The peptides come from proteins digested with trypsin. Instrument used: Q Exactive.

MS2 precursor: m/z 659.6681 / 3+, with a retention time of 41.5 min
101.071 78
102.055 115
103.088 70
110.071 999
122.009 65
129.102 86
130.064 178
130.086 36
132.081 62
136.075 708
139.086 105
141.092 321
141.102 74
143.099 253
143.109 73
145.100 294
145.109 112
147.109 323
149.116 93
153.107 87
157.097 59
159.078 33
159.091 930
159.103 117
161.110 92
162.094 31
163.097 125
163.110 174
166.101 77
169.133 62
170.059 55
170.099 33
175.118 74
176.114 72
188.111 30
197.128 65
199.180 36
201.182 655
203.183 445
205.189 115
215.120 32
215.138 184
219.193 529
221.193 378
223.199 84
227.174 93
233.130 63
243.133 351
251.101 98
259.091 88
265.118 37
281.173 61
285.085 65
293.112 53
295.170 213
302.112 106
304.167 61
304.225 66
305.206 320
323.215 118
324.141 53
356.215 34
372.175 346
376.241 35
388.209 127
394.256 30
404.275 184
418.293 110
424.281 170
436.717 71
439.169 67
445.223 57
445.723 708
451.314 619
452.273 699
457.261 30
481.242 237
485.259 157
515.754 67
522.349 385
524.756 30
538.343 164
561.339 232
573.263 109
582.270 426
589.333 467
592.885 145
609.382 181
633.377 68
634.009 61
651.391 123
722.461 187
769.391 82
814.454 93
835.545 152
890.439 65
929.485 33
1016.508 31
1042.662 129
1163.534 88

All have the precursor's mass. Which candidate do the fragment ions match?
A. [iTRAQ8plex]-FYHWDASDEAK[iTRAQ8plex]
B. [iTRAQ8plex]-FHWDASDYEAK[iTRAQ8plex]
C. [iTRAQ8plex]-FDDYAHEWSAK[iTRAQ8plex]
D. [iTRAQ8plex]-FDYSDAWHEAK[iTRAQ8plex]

The answer is B. Match counts for b and y ions: 4 for A, 16 for B, 4 for C and 4 for D.

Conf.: secure, 99%
Identified fragments: immonium H (110.071); immonium W (159.091); immonium Y (136.075); b4++ (445.723); b1 (452.273); y1 (451.314); b2 (589.333); b7++ (582.270); y2 (522.349); b5++ (481.242); a2 (561.339); b2++ (295.170); a1 (424.281); b3++ (388.209); y3 (651.391); immonium E (102.055); b7-H2O++ (573.263); WD internal (302.112); y4 (814.454); b7 (1163.534); b4-H2O++ (436.717); y3-H2O (633.377); HWD internal (439.169); b6-H2O++ (515.754); b4 (890.439); HW internal (324.141); YE internal (293.112); YE-CO internal (265.118); y5 (929.485); y6 (1016.508); b6++ (524.756)